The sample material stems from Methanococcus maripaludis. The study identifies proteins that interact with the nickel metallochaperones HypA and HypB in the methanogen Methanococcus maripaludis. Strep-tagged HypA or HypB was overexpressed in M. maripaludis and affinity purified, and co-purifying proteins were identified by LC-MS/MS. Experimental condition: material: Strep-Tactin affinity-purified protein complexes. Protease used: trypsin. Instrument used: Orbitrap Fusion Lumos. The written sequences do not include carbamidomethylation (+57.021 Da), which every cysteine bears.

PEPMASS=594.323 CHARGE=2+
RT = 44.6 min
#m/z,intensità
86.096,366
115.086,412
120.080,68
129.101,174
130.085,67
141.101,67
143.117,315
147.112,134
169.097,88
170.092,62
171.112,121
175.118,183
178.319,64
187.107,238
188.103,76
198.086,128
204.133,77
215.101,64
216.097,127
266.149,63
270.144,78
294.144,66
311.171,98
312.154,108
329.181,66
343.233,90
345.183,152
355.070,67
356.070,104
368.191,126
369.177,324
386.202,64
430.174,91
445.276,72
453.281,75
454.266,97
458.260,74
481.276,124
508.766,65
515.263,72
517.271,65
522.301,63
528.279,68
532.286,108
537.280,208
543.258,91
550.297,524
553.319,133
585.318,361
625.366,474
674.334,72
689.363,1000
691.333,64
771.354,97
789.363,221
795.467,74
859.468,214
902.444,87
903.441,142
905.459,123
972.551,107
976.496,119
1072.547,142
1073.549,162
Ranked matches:
  QSLGIPM[+15.9949]ANIK: secure
PTMs: oxidation on M7; Intensity explained: 48%; Backbone bonds with an ion: 6 of 10; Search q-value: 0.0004; Order not fixed by the main ion series: Q1-S2, P6-M7, A8-I10
Fragment matches: 147.112 y1; 445.276 y4; 689.363 y6; 345.183 y6^2; 859.468 y8; 972.551 y9; 216.097 b2; 329.181 b3; 386.202 b4; 129.101 y1-H2O; 130.085 y1-NH3; 625.366 y6-CH4SO; 795.467 y8-CH4SO; 198.086 b2-H2O; 311.171 b3-H2O; 312.154 b3-NH3; 368.191 b4-H2O; 369.177 b4-NH3; 481.276 b5-H2O; 188.103 a2; 585.318 parent-H2O^2; 430.174 internal PM[+15.9949]AN; 543.258 internal PM[+15.9949]ANI; 86.096 immonium L/I